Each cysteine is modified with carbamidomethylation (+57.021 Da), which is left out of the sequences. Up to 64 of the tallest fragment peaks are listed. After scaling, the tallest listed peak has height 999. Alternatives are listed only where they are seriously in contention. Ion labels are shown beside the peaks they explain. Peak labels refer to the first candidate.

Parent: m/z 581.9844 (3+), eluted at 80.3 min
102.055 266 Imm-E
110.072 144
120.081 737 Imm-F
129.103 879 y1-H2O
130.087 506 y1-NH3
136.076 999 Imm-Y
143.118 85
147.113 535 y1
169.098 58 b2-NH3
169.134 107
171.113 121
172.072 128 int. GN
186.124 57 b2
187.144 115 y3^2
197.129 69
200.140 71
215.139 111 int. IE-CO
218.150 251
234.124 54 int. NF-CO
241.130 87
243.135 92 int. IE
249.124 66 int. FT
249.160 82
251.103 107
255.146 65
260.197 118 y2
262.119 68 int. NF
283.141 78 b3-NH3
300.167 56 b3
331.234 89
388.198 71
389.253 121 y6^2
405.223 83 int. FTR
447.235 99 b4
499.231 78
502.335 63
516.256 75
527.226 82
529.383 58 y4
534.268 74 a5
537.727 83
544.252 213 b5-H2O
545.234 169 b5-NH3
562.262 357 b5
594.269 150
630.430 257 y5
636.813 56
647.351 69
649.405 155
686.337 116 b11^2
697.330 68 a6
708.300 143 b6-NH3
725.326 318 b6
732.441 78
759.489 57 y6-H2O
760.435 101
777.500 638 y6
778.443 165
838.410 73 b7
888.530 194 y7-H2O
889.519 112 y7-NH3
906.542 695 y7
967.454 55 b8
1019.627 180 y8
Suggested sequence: KGNFN(deam)YIEFTRILK (0.98)
Elemental formula: C82H126N20O22 | Precursor error: -2.4 ppm | Cleavages seen: 12 of 13 | Residues whose order the peaks leave open: K1-G2

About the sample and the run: In terms of species, the sample is from Mus musculus. Sample details: fraction: SAX fraction pH 3. Proteolysis: trypsin. Acquired with HCD fragmentation.